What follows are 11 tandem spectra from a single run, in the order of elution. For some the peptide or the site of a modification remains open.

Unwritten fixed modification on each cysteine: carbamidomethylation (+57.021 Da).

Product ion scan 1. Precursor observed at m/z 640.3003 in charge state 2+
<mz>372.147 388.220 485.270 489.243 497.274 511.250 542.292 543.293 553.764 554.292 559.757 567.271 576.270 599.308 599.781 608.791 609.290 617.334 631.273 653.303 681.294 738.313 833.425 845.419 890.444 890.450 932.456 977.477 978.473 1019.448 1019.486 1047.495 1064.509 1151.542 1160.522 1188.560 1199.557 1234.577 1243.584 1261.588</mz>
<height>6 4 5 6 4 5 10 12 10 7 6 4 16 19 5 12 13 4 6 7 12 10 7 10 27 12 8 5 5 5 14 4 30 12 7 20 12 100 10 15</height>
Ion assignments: no ion series assigned
Proposed peptides: none found

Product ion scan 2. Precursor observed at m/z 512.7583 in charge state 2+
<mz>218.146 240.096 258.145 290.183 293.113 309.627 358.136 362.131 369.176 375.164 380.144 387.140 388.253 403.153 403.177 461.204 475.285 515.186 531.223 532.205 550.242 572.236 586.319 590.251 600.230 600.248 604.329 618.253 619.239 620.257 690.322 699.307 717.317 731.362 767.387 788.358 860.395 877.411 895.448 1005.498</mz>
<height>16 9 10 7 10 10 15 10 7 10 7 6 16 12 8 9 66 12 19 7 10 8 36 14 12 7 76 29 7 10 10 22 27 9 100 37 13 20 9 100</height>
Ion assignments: 218.146 = y2, 240.096 = b2-NH3, 258.145 = internal SVA, 293.113 = internal YE, 362.131 = internal YES-H2O, 380.144 = internal YES, 388.253 = y4, 403.153 = b3-NH3, 475.285 = y5, 531.223 = b4-H2O, 532.205 = b4-NH3, 586.319 = y6-H2O, 604.329 = y6, 618.253 = b5-H2O, 619.239 = b5-NH3, 717.317 = b6-H2O, 767.387 = y7, 788.358 = b7-H2O, 877.411 = b8, 895.448 = y8
Proposed peptides:
1. QQYESVAAK selected as M+1 - 0.90
Backbone bonds with an ion: 7 of 8

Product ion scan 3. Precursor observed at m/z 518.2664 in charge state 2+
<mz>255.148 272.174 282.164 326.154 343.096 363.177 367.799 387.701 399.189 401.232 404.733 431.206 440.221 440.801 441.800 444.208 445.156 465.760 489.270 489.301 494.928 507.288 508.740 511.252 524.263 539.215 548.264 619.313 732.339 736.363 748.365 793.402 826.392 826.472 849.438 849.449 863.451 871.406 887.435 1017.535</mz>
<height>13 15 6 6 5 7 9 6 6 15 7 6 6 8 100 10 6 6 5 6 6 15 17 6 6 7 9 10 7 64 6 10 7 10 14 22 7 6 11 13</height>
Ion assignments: 272.174 = a2, 282.164 = b2-H2O, 444.208 = internal INDT, 507.288 = y4, 736.363 = y6, 849.449 = y7, 871.406 = b7-H2O
Proposed peptides:
1. WINDTMKK - 0.90
Backbone bonds with an ion: 3 of 7

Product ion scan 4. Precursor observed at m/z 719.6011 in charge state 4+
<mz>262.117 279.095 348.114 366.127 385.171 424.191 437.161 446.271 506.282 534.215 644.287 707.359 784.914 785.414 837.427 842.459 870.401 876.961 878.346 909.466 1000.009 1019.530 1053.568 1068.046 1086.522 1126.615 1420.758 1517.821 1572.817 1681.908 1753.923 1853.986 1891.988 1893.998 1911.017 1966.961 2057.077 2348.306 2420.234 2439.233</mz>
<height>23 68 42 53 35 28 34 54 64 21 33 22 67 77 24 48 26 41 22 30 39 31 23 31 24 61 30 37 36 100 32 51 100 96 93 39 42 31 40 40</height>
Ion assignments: no ion series assigned
Proposed peptides: no confident match

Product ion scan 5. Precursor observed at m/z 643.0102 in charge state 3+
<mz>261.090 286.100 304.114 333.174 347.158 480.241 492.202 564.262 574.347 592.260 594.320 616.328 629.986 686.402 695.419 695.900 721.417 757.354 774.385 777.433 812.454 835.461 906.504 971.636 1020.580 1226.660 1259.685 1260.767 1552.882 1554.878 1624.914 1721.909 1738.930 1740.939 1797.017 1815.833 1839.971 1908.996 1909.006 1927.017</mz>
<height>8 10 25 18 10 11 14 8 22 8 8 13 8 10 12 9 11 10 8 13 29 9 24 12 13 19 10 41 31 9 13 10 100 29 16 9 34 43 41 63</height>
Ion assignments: 286.100 = b3-H2O, 304.114 = b3, 333.174 = y3, 480.241 = y4, 574.347 = y10²⁺, 686.402 = y12-H2O²⁺, 695.419 = y12²⁺, 721.417 = y6, 812.454 = y14²⁺, 835.461 = y7, 906.504 = y8, 1260.767 = y11, 1552.882 = y13, 1721.909 = y15-NH3, 1738.930 = y15, 1839.971 = y16, 1927.017 = precursor
Proposed peptides:
1. STDAYELKIANKLFGEK - 0.99
Backbone bonds with an ion: 12 of 16

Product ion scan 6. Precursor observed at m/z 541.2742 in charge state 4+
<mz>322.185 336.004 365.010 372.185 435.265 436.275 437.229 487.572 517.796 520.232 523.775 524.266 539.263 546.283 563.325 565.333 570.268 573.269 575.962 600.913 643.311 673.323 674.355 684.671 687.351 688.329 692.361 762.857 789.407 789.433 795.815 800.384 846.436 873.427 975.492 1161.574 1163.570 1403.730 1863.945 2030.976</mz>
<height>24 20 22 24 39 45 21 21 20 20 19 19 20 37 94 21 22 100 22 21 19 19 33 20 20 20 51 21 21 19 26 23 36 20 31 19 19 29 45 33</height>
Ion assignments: 322.185 = y2, 435.265 = y3, 437.229 = b7²⁺, 563.325 = y4, 575.962 = y13³⁺, 674.355 = y5-H2O, 687.351 = b6, 692.361 = y5, 789.433 = y6, 800.384 = b13²⁺, 846.436 = y7, 873.427 = b7, 975.492 = y8, 1161.574 = y9, 2030.976 = y16-H2O
Proposed peptides:
1. LGEHHLWKWEGPEQLFR - 0.99
Backbone bonds with an ion: 11 of 16

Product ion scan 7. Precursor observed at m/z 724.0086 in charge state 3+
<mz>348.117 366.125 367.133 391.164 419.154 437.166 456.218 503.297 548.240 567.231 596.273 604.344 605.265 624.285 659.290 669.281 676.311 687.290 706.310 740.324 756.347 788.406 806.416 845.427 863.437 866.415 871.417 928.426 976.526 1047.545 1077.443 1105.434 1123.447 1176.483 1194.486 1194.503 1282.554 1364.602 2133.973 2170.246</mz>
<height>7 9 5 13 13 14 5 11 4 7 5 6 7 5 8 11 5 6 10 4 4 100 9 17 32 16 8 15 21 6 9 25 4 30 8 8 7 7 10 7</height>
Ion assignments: no ion series assigned
Proposed peptides: unidentified

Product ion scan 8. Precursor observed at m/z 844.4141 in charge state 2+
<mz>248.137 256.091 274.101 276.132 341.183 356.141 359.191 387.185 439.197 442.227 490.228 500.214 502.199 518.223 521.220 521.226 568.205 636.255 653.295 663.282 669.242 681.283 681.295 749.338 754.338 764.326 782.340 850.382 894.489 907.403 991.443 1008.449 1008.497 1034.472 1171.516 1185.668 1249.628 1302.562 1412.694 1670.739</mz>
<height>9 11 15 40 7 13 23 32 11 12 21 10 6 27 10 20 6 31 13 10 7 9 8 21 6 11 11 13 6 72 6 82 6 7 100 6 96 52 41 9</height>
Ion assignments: no ion series assigned
Proposed peptides: unassigned

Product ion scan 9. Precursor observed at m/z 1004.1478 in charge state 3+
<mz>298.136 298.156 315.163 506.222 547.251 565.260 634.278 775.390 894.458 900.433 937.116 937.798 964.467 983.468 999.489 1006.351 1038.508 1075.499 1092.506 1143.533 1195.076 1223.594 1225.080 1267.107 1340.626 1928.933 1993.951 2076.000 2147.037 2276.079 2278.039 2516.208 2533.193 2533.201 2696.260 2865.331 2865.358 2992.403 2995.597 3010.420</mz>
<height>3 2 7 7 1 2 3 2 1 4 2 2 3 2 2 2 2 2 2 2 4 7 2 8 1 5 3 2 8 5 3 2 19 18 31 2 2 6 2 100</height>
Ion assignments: 298.136 = b3-NH3, 315.163 = b3, 547.251 = b5-H2O, 565.260 = b5, 1038.508 = y17²⁺, 1195.076 = y20²⁺, 1223.594 = y21²⁺, 1267.107 = y22²⁺, 1928.933 = y16, 2076.000 = y17, 2147.037 = y18, 2276.079 = y19, 2516.208 = y22-NH3, 2533.201 = y22, 2696.260 = y23, 3010.420 = precursor
Proposed peptides:
1. NSIYSGLEAFGDVKLEDTYFDRDVEK - 0.90
Backbone bonds with an ion: 8 of 25

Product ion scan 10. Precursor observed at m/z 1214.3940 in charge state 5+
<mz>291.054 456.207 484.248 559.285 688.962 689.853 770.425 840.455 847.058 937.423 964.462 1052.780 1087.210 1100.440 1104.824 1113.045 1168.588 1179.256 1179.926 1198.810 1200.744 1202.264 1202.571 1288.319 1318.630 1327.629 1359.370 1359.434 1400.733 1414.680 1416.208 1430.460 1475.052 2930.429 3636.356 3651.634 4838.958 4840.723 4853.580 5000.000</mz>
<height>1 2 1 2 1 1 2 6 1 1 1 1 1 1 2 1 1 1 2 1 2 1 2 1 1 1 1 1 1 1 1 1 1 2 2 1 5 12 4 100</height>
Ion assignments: no ion series assigned
Proposed peptides: no peptide assigned

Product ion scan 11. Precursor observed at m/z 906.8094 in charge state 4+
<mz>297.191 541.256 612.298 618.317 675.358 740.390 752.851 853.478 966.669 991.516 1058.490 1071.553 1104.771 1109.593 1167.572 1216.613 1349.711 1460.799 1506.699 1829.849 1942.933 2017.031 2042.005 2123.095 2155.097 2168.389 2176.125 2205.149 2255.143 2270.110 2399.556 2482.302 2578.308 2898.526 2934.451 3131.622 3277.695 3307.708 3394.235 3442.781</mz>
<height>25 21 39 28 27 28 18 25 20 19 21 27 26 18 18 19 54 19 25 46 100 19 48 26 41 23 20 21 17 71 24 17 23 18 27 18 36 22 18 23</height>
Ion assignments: no ion series assigned
Proposed peptides: not identified

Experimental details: Taxonomy: Homo sapiens. Experimental condition: strain: FreeStyle 293-F; material: cells; treatment: vehicle (DMSO); time: 10 min. Proteolysis was carried out with trypsin.